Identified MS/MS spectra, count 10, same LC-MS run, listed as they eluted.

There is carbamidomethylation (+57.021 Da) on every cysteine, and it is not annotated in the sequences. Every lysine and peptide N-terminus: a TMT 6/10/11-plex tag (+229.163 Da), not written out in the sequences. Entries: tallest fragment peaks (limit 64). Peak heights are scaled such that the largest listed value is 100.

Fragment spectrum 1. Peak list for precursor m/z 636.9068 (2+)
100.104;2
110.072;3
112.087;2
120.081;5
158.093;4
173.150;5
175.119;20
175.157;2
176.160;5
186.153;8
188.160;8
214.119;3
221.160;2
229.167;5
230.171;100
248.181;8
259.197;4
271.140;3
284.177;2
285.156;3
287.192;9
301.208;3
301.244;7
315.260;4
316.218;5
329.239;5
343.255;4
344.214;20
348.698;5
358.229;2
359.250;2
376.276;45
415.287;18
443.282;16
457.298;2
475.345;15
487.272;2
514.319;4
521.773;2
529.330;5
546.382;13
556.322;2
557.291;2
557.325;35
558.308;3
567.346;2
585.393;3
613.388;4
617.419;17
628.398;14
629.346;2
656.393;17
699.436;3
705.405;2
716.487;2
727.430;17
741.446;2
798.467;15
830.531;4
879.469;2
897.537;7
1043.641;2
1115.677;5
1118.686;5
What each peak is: 376.28 is y1+, 475.35 is y2+, 546.38 is y3+, 617.42 is y4+, 716.49 is y5+, 830.53 is y6+, 287.19 is b1+, 344.21 is b2+, 443.28 is b3+, 557.33 is b4+, 656.39 is b5+, 727.43 is b6+, 798.47 is b7+, 897.54 is b8+, 359.25 is y1-NH3+, 259.20 is a1+, 316.22 is a2+, 415.29 is a3+, 529.33 is a4+, 699.44 is a6+, 628.40 is precursor-NH3++, 214.12 is internal-VN, 271.14 is internal-GVN, 285.16 is internal-NVA, 230.17 is intact tag
Proposed sequence: GGVNVAAVK (confidence 99%)
Modifications: only the fixed ones
Calculated monoisotopic mass: 1271.7967 Da
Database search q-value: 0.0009

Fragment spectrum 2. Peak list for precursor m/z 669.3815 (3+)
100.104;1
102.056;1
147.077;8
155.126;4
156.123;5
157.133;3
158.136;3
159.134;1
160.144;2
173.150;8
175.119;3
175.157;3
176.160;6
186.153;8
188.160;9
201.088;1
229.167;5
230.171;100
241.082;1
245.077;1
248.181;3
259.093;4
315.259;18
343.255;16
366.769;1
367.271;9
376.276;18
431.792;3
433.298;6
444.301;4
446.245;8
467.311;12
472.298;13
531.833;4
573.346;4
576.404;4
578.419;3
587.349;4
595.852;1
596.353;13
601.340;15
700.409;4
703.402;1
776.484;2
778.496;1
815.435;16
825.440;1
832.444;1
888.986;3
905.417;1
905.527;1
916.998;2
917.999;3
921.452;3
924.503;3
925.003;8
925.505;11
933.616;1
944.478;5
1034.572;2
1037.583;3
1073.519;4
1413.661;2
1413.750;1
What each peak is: 376.28 is y1+, 367.27 is y2++, 431.79 is y3++, 933.62 is y4+, 467.31 is y4++, 531.83 is y5++, 596.35 is y6++, 703.40 is y8++, 832.44 is y10++, 343.26 is b1+, 472.30 is b2+, 601.34 is b3+, 700.41 is b4+, 815.44 is b5+, 944.48 is b6+, 1073.52 is b7+, 587.35 is y6-H2O++, 315.26 is a1+, 444.30 is a2+, 573.35 is a3+, 102.06 is Imm-E, 230.17 is intact tag
Proposed sequence: IEEVDEEAEKK (confidence 99%)
Modifications: only the fixed ones
Calculated monoisotopic mass: 2005.1188 Da
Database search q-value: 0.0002

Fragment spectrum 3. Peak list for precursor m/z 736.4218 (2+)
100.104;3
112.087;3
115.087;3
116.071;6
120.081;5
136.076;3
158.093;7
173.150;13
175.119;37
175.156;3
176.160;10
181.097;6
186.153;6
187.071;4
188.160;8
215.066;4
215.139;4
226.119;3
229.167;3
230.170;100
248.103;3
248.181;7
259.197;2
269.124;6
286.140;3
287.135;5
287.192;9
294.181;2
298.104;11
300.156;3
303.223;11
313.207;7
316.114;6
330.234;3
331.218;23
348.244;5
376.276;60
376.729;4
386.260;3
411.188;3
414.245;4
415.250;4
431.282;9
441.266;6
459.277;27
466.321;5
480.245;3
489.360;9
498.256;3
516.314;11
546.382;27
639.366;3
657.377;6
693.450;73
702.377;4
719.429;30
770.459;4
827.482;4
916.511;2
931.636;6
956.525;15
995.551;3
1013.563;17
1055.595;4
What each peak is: 175.12 is y1+, 516.31 is y4+, 702.38 is y6+, 916.51 is y8+, 1013.56 is y9+, 331.22 is b1+, 459.28 is b2+, 657.38 is b4+, 770.46 is b5+, 827.48 is b6+, 956.53 is b7+, 1055.60 is b8+, 158.09 is y1-NH3+, 287.14 is y2-NH3+, 995.55 is y9-H2O+, 441.27 is b2-H2O+, 639.37 is b4-H2O+, 303.22 is a1+, 431.28 is a2+, 286.14 is internal-GEV, 300.16 is internal-LGE, 498.26 is internal-PTLGE, 112.09 is Imm-R-NH3, 230.17 is intact tag
Proposed sequence: TQPTLGEVIER (confidence 99%)
Modifications: only the fixed ones
Calculated monoisotopic mass: 1470.8245 Da
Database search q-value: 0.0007

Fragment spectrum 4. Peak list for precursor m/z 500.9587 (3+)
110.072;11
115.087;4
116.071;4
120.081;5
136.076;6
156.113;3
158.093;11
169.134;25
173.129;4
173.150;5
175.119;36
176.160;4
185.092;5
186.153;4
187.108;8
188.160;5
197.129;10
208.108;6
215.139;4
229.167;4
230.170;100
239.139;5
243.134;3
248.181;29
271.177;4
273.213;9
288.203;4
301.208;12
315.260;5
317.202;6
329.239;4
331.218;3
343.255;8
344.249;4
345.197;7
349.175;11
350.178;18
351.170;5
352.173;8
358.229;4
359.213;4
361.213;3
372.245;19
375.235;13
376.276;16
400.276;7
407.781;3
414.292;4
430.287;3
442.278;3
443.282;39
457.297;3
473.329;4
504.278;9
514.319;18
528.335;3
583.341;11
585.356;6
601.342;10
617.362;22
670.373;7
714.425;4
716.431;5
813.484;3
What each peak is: 175.12 is y1+, 288.20 is y2+, 375.24 is y3+, 504.28 is y4+, 617.36 is y5+, 716.43 is y6+, 813.48 is y7+, 301.21 is b1+, 372.25 is b2+, 443.28 is b3+, 514.32 is b4+, 158.09 is y1-NH3+, 271.18 is y2-NH3+, 583.34 is b5-H2O+, 670.37 is b6-H2O+, 273.21 is a1+, 344.25 is a2+, 230.17 is intact tag
Proposed sequence: AAAASSPVIESLR (confidence 99%)
Modifications: only the fixed ones
Calculated monoisotopic mass: 1499.8510 Da
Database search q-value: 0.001

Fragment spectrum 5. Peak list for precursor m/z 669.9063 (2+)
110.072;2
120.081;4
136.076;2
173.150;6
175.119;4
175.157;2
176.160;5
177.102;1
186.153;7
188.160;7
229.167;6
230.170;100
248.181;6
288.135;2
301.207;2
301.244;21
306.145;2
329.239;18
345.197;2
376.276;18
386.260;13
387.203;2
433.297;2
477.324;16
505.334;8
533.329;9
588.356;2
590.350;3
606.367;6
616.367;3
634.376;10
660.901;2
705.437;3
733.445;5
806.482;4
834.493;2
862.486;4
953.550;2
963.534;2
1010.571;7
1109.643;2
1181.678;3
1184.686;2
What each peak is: 376.28 is y1+, 477.32 is y2+, 606.37 is y3+, 705.44 is y4+, 806.48 is y5+, 953.55 is y6+, 1010.57 is y7+, 329.24 is b1+, 386.26 is b2+, 533.33 is b3+, 634.38 is b4+, 733.45 is b5+, 862.49 is b6+, 963.53 is b7+, 588.36 is y3-H2O+, 616.37 is b4-H2O+, 301.24 is a1+, 505.33 is a3+, 834.49 is a6+, 660.90 is precursor-H2O++, 288.14 is internal-GFT-H2O, 306.15 is internal-GFT, 120.08 is Imm-F, 230.17 is intact tag
Proposed sequence: VGFTVETK (confidence 99%)
Modifications: only the fixed ones
Calculated monoisotopic mass: 1337.7960 Da
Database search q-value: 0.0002

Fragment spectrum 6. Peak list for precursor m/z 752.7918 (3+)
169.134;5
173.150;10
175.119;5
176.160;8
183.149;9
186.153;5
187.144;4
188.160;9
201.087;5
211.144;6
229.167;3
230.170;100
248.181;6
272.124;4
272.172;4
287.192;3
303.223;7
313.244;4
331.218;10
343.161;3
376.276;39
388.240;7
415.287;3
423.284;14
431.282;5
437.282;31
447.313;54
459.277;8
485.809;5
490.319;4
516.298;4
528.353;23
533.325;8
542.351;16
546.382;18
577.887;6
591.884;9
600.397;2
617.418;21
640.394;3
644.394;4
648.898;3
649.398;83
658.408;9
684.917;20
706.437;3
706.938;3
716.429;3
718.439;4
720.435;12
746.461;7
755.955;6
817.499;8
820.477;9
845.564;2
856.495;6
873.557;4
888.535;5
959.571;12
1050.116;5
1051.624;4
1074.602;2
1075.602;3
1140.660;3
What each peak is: 376.28 is y1+, 447.31 is y2+, 546.38 is y3+, 617.42 is y4+, 746.46 is y5+, 817.50 is y6+, 888.54 is y7+, 959.57 is y8+, 1074.60 is y9+, 331.22 is b1+, 388.24 is b2+, 459.28 is b3+, 516.30 is b4+, 873.56 is b5+, 437.28 is b5++, 485.81 is b6++, 542.35 is b7++, 591.88 is b8++, 649.40 is b9++, 684.92 is b10++, 720.44 is b11++, 755.96 is b12++, 820.48 is b13++, 600.40 is y4-NH3+, 640.39 is b9-H2O++, 303.22 is a1+, 431.28 is a3+, 845.56 is a5+, 183.15 is internal-PI-CO, 201.09 is internal-AE, 211.14 is internal-PI, 272.12 is internal-AAE, 343.16 is internal-AAAE, 415.29 is internal-GK, 230.17 is intact tag, 1075.60 is y9+ isotope
Proposed sequence: TGAGKPIVDAAAEAVAK (confidence 99%)
Modifications: only the fixed ones
Calculated monoisotopic mass: 2255.3458 Da
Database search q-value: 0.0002

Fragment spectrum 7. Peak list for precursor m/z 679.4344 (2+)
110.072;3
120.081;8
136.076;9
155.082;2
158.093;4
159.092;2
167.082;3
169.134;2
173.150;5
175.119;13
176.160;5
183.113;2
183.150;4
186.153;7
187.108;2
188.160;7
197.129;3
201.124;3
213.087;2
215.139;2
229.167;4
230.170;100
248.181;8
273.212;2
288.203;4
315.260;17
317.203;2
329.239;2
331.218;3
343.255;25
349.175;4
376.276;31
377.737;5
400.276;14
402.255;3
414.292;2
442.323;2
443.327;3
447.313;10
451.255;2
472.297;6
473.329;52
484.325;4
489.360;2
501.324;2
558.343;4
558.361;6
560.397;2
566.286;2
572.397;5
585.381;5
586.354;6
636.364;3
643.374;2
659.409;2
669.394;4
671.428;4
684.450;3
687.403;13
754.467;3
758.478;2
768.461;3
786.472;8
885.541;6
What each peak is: 376.28 is y1+, 473.33 is y2+, 572.40 is y3+, 343.26 is b1+, 400.28 is b2+, 586.35 is b3+, 687.40 is b4+, 786.47 is b5+, 885.54 is b6+, 669.39 is b4-H2O+, 768.46 is b5-H2O+, 315.26 is a1+, 558.36 is a3+, 659.41 is a4+, 758.48 is a5+, 159.09 is Imm-W, 230.17 is intact tag
Proposed sequence: LGWTVVPK (confidence 99%)
Modifications: only the fixed ones
Calculated monoisotopic mass: 1356.8535 Da
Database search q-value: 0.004

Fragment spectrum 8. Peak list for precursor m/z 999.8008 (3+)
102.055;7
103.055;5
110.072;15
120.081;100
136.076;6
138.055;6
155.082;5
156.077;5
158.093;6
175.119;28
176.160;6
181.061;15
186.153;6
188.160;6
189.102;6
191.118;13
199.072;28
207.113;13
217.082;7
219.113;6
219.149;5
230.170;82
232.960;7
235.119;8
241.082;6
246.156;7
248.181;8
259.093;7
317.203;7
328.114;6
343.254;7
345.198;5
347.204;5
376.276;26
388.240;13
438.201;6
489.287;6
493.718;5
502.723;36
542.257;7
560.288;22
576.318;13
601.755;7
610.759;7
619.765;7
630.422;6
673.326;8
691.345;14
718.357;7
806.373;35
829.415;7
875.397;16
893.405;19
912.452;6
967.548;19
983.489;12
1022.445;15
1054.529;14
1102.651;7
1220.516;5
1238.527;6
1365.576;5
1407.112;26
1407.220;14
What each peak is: 175.12 is y1+, 246.16 is y2+, 347.20 is y3+, 388.24 is b2+, 489.29 is b3+, 576.32 is b4+, 691.35 is b5+, 806.37 is b6+, 893.41 is b7+, 1022.45 is b8+, 1238.53 is b10+, 158.09 is y1-NH3+, 673.33 is y6-CH4SO+, 829.42 is y8-CH4SO+, 438.20 is y8-H2O++, 875.40 is b7-H2O+, 1220.52 is b10-H2O+, 102.06 is Imm-E, 120.08 is Imm-F, 230.17 is intact tag
Proposed sequence: GTTSDDSEESFAIVFAAM[Oxidation]GVNM[Oxidation]ETAR (confidence 90%)
Modifications: oxidation on M18 and oxidation on M22
Calculated monoisotopic mass: 2996.3582 Da
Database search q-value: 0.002

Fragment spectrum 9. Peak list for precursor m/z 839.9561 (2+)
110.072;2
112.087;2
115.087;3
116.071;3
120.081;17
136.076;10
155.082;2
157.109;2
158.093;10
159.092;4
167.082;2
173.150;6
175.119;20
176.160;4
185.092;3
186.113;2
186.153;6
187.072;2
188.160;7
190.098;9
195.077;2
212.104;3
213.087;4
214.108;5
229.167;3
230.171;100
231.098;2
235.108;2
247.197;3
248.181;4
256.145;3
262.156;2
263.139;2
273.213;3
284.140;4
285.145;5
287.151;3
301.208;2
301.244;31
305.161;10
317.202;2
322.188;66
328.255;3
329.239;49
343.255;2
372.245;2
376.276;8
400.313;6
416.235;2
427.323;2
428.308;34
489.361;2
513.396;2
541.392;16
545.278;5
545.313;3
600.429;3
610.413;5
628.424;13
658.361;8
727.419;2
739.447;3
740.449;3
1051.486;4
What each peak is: 175.12 is y1+, 322.19 is y2+, 1051.49 is y8+, 329.24 is b1+, 428.31 is b2+, 541.39 is b3+, 628.42 is b4+, 157.11 is y1-H2O+, 158.09 is y1-NH3+, 305.16 is y2-NH3+, 610.41 is b4-H2O+, 301.24 is a1+, 400.31 is a2+, 513.40 is a3+, 600.43 is a4+, 167.08 is internal-SP-H2O, 185.09 is internal-SP, 213.09 is internal-TE-H2O, 231.10 is internal-TE, 256.15 is internal-PW-CO, 284.14 is internal-PW, 112.09 is Imm-R-NH3, 120.08 is Imm-F, 159.09 is Imm-W, 230.17 is intact tag
Proposed sequence: VVLSPWTETDFR (confidence 99%)
Modifications: only the fixed ones
Calculated monoisotopic mass: 1677.8929 Da
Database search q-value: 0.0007

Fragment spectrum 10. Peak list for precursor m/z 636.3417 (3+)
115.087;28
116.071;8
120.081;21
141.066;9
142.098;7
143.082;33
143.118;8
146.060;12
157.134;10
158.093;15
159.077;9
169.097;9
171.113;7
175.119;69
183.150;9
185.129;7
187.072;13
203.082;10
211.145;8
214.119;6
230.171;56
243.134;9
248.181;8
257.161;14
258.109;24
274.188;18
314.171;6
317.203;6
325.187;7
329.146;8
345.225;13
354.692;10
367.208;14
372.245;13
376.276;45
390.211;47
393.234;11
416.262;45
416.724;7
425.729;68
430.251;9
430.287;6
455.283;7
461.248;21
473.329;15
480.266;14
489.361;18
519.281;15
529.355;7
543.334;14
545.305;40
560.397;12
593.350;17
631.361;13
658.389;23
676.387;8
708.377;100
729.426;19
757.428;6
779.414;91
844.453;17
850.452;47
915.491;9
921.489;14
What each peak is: 175.12 is y1+, 274.19 is y2+, 345.23 is y3+, 416.26 is y4+, 545.31 is y5+, 658.39 is y6+, 729.43 is y7+, 844.45 is y8+, 915.49 is y9+, 393.23 is b1+, 480.27 is b2+, 593.35 is b3+, 708.38 is b4+, 779.41 is b5+, 850.45 is b6+, 921.49 is b7+, 158.09 is y1-NH3+, 257.16 is y2-NH3+, 115.09 is internal-AA-CO, 143.08 is internal-AA, 143.12 is internal-AV-CO, 157.13 is internal-AI-CO, 159.08 is internal-DA-CO, 171.11 is internal-AV, 185.13 is internal-AI, 187.07 is internal-DA, 214.12 is internal-AAA, 243.13 is internal-IE, 258.11 is internal-DAA, 314.17 is internal-AIE, 329.15 is internal-DAAA, 230.17 is intact tag
Proposed sequence: YSLDAAAAADAIEAAVR (confidence 99%)
Modifications: only the fixed ones
Calculated monoisotopic mass: 1905.9999 Da
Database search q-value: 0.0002

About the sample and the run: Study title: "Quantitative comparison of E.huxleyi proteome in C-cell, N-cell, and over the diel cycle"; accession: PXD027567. Species of origin: Emiliania huxleyi. Digestion of the proteins employed trypsin. How were the spectra acquired? On Q Exactive HF, using HCD.